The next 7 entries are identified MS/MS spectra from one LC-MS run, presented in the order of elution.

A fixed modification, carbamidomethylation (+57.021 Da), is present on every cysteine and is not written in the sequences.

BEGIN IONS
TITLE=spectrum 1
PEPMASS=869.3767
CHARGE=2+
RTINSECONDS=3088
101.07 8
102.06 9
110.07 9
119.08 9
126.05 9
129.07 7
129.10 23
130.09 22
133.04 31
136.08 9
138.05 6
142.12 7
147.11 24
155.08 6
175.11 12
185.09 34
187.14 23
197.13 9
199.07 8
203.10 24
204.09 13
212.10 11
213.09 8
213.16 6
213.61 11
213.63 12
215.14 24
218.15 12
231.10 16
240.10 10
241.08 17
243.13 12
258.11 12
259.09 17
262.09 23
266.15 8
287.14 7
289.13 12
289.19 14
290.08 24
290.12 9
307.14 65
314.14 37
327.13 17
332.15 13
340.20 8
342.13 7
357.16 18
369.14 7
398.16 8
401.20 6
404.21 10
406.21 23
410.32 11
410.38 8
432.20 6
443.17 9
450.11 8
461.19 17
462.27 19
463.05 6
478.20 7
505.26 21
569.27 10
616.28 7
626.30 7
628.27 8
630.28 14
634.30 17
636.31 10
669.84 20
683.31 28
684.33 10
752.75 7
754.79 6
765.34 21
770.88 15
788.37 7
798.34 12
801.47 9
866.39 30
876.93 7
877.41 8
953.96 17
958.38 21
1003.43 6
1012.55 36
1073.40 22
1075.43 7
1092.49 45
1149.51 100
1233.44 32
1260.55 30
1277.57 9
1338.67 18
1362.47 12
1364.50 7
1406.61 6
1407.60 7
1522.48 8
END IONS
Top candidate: TTEEQGPETMETDAAK
Estimated confidence: very high
Molecular formula: C69H112N18O32S
Fragment assignments: immonium Q (101.07), immonium E (102.06), y1-18 (129.10), y1-17 (130.09), y1 (147.11), a2 (175.11), b2-18 (185.09), b2 (203.10), y2 (218.15), internal DAA (258.11), y3 (289.19), b3-18 (314.14), b3 (332.15), y4 (404.21), b4-18 (443.17), b4 (461.19), y5 (505.26), y12-18^2+ (630.28), y6 (634.30), y7 (765.34), y8 (866.39), y10 (1092.49), y11 (1149.51), y12-17 (1260.55), y12 (1277.57), y13 (1406.61)
Probably mixed in: IEGTPNDPNPNKPFAK (2+), giving b2 (243.13), b4 (401.20), y4 (462.27), y7 (801.47), y9 (1012.55)

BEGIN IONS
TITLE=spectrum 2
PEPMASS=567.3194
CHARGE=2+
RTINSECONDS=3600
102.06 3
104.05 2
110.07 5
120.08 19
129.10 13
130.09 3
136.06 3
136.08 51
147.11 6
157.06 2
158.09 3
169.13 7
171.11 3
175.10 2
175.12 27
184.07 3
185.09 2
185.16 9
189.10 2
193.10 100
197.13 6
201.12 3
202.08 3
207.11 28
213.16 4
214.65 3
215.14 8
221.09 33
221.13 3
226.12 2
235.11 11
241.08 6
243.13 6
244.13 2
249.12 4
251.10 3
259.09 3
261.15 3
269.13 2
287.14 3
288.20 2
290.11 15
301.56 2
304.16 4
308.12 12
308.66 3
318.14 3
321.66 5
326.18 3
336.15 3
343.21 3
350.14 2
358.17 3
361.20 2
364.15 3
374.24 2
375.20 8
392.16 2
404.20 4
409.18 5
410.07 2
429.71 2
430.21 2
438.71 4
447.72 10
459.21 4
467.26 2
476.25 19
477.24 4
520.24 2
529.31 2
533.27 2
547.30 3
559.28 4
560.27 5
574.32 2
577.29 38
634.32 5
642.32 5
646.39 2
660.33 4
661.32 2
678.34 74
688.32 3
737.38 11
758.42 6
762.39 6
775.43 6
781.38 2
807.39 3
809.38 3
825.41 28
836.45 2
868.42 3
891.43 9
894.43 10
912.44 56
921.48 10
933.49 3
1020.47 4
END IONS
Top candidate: VIYGTASVPAR
Estimated confidence: high
Molecular formula: C51H84N14O15
Fragment assignments: immonium Y (136.08), y1-17 (158.09), y1 (175.12), a2 (185.16), b2 (213.16), y3-17 (326.18), y3 (343.21), y5 (529.31), y8 (758.42), y9 (921.48)
Probably mixed in: GYSFTTTAER (2+), giving b2 (221.09), y2 (304.16), b3 (308.12), y4 (476.25), y5 (577.29), y6 (678.34), y7 (825.41), y8 (912.44)

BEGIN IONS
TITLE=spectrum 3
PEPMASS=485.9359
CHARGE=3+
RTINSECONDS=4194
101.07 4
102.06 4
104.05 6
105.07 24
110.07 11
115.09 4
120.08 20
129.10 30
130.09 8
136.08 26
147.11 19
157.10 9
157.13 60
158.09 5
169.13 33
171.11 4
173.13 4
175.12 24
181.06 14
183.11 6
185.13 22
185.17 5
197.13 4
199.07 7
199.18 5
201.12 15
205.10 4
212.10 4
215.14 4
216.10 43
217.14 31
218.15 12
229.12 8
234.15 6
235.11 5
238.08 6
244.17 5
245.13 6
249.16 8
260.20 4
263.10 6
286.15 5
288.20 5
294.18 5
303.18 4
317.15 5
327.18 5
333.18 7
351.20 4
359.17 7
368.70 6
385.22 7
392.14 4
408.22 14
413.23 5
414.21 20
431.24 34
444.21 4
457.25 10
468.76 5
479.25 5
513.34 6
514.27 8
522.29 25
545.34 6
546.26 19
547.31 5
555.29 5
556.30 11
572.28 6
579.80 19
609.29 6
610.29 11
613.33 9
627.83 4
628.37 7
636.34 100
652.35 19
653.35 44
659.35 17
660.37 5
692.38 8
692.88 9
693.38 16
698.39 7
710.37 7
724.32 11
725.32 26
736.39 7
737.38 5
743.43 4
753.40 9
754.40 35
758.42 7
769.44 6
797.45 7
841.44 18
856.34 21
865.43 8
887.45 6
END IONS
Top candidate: ALLDREVLDQQR
Estimated confidence: very high
Molecular formula: C61H106N20O21
Fragment assignments: immonium Q (101.07), immonium E (102.06), a2 (157.13), y1-17 (158.09), y1 (175.12), b2 (185.13), y2-17 (286.15), y2 (303.18), internal LDR (385.22), y3-18 (413.23), y3-17 (414.21), y3 (431.24), internal LDRE (514.27), y8^2+ (522.29), y4 (546.26), y9^2+ (579.80), y10-17^2+ (627.83), y10^2+ (636.34), y5 (659.35), y11^2+ (692.88), b6 (698.39), y6 (758.42), b7 (797.45), y7 (887.45)

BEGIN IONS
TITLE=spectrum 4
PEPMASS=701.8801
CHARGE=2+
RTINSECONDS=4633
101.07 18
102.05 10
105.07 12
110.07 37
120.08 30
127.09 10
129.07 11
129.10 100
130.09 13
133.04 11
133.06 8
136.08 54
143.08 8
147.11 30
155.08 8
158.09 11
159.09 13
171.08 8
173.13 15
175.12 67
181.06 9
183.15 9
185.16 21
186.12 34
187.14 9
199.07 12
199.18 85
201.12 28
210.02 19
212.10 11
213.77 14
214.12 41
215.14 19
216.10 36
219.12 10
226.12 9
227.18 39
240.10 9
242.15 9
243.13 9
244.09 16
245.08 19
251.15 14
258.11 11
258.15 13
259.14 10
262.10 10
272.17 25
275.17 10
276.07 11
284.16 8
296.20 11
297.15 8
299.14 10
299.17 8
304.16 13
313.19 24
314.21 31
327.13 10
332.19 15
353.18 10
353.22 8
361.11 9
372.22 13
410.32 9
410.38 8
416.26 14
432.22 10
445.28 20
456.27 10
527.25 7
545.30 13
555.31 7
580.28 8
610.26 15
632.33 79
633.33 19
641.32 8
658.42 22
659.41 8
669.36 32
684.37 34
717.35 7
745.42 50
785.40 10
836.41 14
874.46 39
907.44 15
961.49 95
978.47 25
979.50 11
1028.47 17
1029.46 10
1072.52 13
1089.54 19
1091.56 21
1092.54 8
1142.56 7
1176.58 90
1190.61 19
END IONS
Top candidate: LLSQSEISLQER
Estimated confidence: very high
Molecular formula: C59H103N17O22
Fragment assignments: immonium Q (101.07), immonium E (102.05), y1-17 (158.09), y1 (175.12), a2 (199.18), b2 (227.18), b3-18 (296.20), y2 (304.16), b3 (314.21), y3 (432.22), y4 (545.30), y10-17^2+ (580.28), y5 (632.33), b6-17 (641.32), y6 (745.42), y7 (874.46), y8 (961.49), y9-17 (1072.52), y9 (1089.54), y10 (1176.58)
Probably mixed in: NVVIAAGFSGHGFK (2+), giving y1 (147.11), b2 (214.12), b3 (313.19), y8 (836.41), y9 (907.44), y10 (978.47), y11 (1091.56)

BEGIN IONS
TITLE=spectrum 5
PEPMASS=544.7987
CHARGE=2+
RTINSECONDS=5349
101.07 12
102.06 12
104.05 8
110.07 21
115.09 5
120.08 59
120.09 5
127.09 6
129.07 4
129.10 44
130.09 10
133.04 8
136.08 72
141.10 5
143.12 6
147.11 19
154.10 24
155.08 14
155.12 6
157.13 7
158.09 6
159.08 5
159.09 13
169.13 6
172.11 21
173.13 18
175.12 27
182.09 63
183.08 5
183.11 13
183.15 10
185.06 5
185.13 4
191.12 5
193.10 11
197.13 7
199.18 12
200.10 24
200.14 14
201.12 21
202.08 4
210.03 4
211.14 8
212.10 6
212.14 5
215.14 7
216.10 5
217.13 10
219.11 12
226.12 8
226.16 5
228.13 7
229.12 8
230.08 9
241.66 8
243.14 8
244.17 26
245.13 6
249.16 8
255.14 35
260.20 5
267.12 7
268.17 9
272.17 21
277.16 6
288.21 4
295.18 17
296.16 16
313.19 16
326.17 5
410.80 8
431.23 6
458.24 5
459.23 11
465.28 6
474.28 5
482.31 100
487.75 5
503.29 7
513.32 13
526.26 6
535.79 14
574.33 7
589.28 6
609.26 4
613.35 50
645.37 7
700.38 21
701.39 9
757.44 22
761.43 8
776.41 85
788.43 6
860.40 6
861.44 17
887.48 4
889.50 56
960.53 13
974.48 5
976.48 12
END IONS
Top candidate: QAIYMPLPR
Estimated confidence: very high
Molecular formula: C50H81N13O12S
Fragment assignments: a1 (101.07), immonium M (104.05), immonium Y (136.08), internal AI-28 (157.13), y1-17 (158.09), a2 (172.11), y1 (175.12), b2-18 (182.09), b2-17 (183.08), internal PL-28 (183.15), internal AI (185.13), b2 (200.10), internal PL (211.14), y4^2+ (241.66), internal IY-28 (249.16), y2-17 (255.14), y2 (272.17), internal IY (277.16), b3-18 (295.18), b3-17 (296.16), b3 (313.19), b4-18 (458.24), b4-17 (459.23), y4-17 (465.28), y4 (482.31), p-18^2+ (535.79), b5-18 (589.28), y5 (613.35), y6 (776.41), y7 (889.50), y8 (960.53)

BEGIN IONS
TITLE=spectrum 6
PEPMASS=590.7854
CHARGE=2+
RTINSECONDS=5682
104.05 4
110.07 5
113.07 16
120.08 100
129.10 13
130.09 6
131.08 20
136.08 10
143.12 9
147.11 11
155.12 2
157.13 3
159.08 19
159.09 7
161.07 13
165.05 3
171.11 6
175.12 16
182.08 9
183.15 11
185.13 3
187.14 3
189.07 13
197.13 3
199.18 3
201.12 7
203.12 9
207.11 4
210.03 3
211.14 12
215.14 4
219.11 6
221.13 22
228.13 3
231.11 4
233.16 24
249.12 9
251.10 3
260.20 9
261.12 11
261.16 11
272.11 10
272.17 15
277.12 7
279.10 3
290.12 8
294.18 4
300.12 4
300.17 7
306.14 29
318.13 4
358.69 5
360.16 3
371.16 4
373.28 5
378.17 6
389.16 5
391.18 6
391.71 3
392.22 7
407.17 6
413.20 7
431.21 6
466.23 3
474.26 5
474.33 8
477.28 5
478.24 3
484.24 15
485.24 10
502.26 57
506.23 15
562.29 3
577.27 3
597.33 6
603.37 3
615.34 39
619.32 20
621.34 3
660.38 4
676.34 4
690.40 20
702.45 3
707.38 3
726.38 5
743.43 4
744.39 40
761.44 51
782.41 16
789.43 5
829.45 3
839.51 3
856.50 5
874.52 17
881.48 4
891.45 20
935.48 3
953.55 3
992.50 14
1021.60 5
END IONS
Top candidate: GMTFELPTER
Estimated confidence: very high
Molecular formula: C51H81N13O17S
Fragment assignments: immonium M (104.05), immonium F (120.08), a2 (161.07), y1 (175.12), b2 (189.07), b3-18 (272.11), b3 (290.12), internal TFE-18 (360.16), internal TFE (378.17), y4-17 (485.24), y4 (502.26), y5-18 (597.33), y5 (615.34), y6-18 (726.38), y6 (744.39), y7 (891.45), y8 (992.50)

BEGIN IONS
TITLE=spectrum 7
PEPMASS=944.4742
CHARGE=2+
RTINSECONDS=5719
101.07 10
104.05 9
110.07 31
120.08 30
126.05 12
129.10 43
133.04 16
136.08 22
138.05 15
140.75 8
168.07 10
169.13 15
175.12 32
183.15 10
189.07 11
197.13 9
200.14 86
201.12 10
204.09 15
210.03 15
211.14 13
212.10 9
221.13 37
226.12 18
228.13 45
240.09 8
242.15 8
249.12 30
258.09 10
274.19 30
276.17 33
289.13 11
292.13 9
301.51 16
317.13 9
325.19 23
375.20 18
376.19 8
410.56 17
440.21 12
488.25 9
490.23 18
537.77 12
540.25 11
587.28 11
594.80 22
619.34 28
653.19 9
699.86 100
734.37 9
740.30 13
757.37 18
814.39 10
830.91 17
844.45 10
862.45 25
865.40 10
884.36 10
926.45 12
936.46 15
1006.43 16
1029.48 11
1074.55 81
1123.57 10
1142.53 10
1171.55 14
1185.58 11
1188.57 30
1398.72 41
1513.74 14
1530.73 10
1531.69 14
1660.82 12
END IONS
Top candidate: NLFDPINPDKDTIETR
Estimated confidence: very high
Molecular formula: C82H130N22O29
Fragment assignments: immonium F (120.08), y1 (175.12), internal PI-28 (183.15), a2 (200.14), internal PI (211.14), internal NP (212.10), b2 (228.13), y2 (276.17), internal PIN (325.19), b3 (375.20), internal LFD (376.19), internal DPIN (440.21), b4 (490.23), y9^2+ (537.77), b5 (587.28), y10^2+ (594.80), y5 (619.34), y12^2+ (699.86), y6 (734.37), y13^2+ (757.37), y14^2+ (830.91), y7-18 (844.45), y7 (862.45), y9 (1074.55), y10-17 (1171.55), y10 (1188.57), y12 (1398.72), y13 (1513.74), y14 (1660.82)

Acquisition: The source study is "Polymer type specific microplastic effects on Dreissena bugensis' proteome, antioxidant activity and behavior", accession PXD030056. Sample: Dreissena rostriformis bugensis. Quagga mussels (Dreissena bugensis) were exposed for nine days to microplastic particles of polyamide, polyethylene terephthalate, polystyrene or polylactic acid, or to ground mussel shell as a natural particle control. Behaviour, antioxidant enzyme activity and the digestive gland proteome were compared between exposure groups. Recorded for this sample: material: digestive gland. The enzyme used for digestion was trypsin. Instrument for these spectra: Q Exactive HF-X.